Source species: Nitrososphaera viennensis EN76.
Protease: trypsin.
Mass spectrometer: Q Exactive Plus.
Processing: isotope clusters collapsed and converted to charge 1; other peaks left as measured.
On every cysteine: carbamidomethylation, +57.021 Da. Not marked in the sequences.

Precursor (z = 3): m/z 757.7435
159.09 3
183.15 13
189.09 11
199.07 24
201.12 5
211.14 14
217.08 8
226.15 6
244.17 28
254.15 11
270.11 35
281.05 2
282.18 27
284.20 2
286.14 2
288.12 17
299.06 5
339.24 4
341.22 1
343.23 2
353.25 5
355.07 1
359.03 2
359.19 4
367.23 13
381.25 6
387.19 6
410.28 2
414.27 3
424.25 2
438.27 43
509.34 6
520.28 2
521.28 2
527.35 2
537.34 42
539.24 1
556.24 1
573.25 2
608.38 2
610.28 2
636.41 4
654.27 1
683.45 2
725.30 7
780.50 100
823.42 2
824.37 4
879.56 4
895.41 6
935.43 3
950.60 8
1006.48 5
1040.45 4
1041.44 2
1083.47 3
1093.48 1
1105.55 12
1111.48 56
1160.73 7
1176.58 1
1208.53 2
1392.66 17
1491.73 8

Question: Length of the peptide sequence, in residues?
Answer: Peptide length = 23 residues.

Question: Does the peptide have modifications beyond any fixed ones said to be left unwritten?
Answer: No modification to report.

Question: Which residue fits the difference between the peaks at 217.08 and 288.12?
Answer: The spacing comes out at 71.04. That corresponds to alanine (A), residue mass 71.04.

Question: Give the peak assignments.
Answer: y2 +PK 244.17; y3 +V 343.23; y4 +A 414.27; y5 +I 527.35; y7 +GV 683.45; y8 +P 780.50; y9 +V 879.56; y10 +A 950.60; y12 +PL 1160.73; b2 +DT 217.08; b3 +A 288.12; b4 +V 387.19; b6 +DA 573.25; b10 1040.45; b11 +A 1111.48; b11++ 556.24; b12 +P 1208.53; b14 +LA 1392.66; b15 +V 1491.73; y2-H2O 226.15; b2-H2O 199.07; b3-H2O 270.11; b11-H2O 1093.48; a2 189.09; a4 359.19; int. PL-CO 183.15; int. PL 211.14; int. VPG 254.15; int. APL 282.18; int. LAV 284.20; int. AVD 286.14; int. GVIA 341.22; int. PGVI 367.23; int. PLAV 381.25; int. PGVIA 438.27; int. PGVIAV 537.34

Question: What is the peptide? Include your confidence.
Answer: DTAVDALCHGAPLAVPGVIAVPK
Certainty: 99%